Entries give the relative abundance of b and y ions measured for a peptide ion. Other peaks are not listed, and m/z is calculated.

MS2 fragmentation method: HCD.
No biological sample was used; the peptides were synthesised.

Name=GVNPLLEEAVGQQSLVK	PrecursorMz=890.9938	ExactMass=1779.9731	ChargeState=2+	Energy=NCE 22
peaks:
147.113 [17] y1
157.097 [4] b2
246.181 [12] y2
271.140 [12] b3
359.265 [6] y3
368.193 [5] b4
446.297 [17] y4
481.277 [10] b5
574.356 [12] y5
594.361 [34] b6
723.404 [19] b7
755.927 [100] y14²⁺
759.436 [88] y7
812.949 [27] y15²⁺
852.446 [15] b8
858.504 [35] y8
923.483 [27] b9
929.541 [26] y9
1022.552 [42] b10
1058.584 [31] y10
1079.573 [8] b11
1187.627 [50] y11
1207.632 [6] b12
1300.711 [21] y12
1335.690 [7] b13
1413.795 [2] y13
1422.722 [4] b14
1510.848 [12] y14
1535.806 [4] b15
1634.875 [10] b16

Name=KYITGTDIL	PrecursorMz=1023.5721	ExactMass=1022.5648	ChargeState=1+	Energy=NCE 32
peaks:
245.186 [5] y2
292.166 [12] b2
405.250 [38] b3
506.297 [28] b4
563.319 [17] b5
619.330 [18] y6
664.366 [22] b6
732.414 [9] y7
779.393 [100] b7
892.477 [56] b8

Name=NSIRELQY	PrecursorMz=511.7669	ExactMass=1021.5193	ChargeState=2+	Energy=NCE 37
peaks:
182.081 [100] y1
202.082 [27] b2
236.137 [1] b4²⁺
300.659 [5] b5²⁺
310.140 [5] y2
315.166 [8] b3
423.224 [1] y3
471.267 [19] b4
600.310 [61] b5
708.367 [22] y5
713.394 [58] b6
821.452 [27] y6
841.453 [32] b7
908.484 [14] y7

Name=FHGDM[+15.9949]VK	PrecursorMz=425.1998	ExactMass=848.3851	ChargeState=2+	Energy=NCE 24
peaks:
147.113 [10] y1
285.135 [51] b2
351.666 [100] y6²⁺
457.183 [3] b4
565.265 [62] y5
604.218 [3] b5
702.324 [4] y6
703.287 [3] b6

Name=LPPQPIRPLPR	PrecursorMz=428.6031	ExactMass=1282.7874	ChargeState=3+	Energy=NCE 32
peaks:
175.119 [2] y1
211.144 [3] b2
272.172 [1] y2
424.777 [12] y7²⁺
450.277 [1] b8²⁺
482.309 [3] y4
488.806 [5] y8²⁺
537.333 [100] y9²⁺
585.859 [14] y10²⁺
802.493 [1] b7
848.547 [3] y7
899.546 [1] b8

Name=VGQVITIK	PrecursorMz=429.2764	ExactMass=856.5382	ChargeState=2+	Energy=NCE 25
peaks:
147.113 [8] y1
157.097 [21] b2
237.668 [1] y4²⁺
260.197 [5] y2
285.156 [19] b3
351.231 [8] y6²⁺
361.245 [18] y3
379.742 [1] y7²⁺
384.224 [5] b4
474.329 [20] y4
497.308 [1] b5
573.397 [35] y5
598.356 [1] b6
701.456 [28] y6
711.440 [1] b7
758.477 [100] y7

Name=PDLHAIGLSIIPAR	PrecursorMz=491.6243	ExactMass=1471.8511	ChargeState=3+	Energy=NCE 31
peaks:
172.108 [8] y3²⁺
175.119 [16] y1
213.087 [4] b2
228.650 [6] y4²⁺
267.637 [6] b5²⁺
324.179 [5] b6²⁺
326.171 [10] b3
343.209 [100] y3
352.690 [14] b7²⁺
452.748 [12] b9²⁺
456.293 [56] y4
463.230 [8] b4
534.267 [21] b5
569.377 [28] y5
647.351 [14] b6
656.409 [37] y6
704.373 [22] b7
817.457 [15] b8
826.515 [20] y8
904.489 [22] b9
1017.573 [4] b10

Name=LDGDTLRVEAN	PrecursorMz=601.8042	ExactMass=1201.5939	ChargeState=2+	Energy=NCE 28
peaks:
133.061 [86] y1
204.098 [61] y2
229.118 [100] b2
286.140 [15] b3
333.140 [7] y3
386.203 [3] b7²⁺
401.167 [21] b4
401.725 [1] y7²⁺
432.209 [6] y4
435.738 [2] b8²⁺
459.238 [1] y8²⁺
487.749 [3] y9²⁺
500.259 [13] b9²⁺
502.214 [8] b5
535.777 [11] b10²⁺
545.262 [2] y10²⁺
588.310 [25] y5
615.298 [2] b6
701.394 [22] y6
771.400 [18] b7
802.442 [29] y7
870.468 [10] b8
917.469 [9] y8
974.490 [68] y9
999.511 [33] b9
1070.548 [28] b10
1089.517 [42] y10

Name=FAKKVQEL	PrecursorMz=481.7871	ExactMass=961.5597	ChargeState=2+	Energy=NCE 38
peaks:
132.102 [100] y1
219.113 [50] b2
238.155 [9] b4²⁺
261.145 [11] y2
347.208 [12] b3
372.734 [5] y6²⁺
408.253 [15] y7²⁺
416.240 [5] b7²⁺
475.303 [18] b4
488.271 [8] y4
574.371 [36] b5
616.366 [55] y5
702.430 [28] b6
744.461 [70] y6
815.499 [52] y7
831.472 [6] b7

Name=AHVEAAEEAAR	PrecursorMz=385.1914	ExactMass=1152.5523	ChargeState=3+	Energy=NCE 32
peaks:
159.100 [4] y3²⁺
175.119 [74] y1
209.103 [91] b2
246.156 [49] y2
308.172 [50] b3
317.193 [100] y3
437.214 [62] b4
446.236 [100] y4
508.251 [80] b5
575.278 [46] y5
579.289 [36] b6
646.315 [2] y6
708.331 [9] b7
837.374 [2] b8

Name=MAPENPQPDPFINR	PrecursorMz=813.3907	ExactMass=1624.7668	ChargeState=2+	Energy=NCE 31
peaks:
175.119 [4] y1
203.085 [3] b2
289.162 [6] y2
300.138 [2] b3
402.246 [3] y3
429.180 [3] b4
429.727 [1] y7²⁺
542.283 [10] y9²⁺
543.223 [4] b5
549.314 [1] y4
599.304 [5] y10²⁺
640.276 [2] b6
646.367 [100] y5
712.352 [24] y12²⁺
747.870 [2] y13²⁺
761.394 [2] y6
768.334 [2] b7
858.447 [55] y7
986.505 [5] y8
1083.558 [73] y9
1197.601 [12] y10
1326.644 [3] y11
1337.620 [6] b12
1423.696 [5] y12

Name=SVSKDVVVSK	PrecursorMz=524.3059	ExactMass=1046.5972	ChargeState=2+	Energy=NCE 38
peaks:
147.113 [100] y1
187.108 [72] b2
234.145 [90] y2
333.213 [40] y3
431.256 [25] y8²⁺
432.282 [28] y4
517.262 [28] b5
531.350 [23] y5
616.330 [33] b6
646.377 [52] y6
715.398 [38] b7
774.472 [23] y7
861.504 [79] y8

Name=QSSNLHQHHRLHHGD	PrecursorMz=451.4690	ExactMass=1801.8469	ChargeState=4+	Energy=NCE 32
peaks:
134.045 [38] y1
191.066 [48] y2
328.125 [100] y3
367.688 [7] y6²⁺
425.206 [36] y10³⁺
436.218 [19] y7²⁺
462.901 [22] y11³⁺
465.184 [5] y4
500.915 [7] y12³⁺
504.747 [45] y8²⁺
529.926 [38] y13³⁺
530.257 [38] b5
558.937 [22] y14³⁺
568.776 [26] y9²⁺
578.268 [6] y5
637.306 [84] y10²⁺
693.848 [29] y11²⁺
734.369 [18] y6
794.385 [4] y13²⁺
871.428 [28] y7
1008.487 [16] y8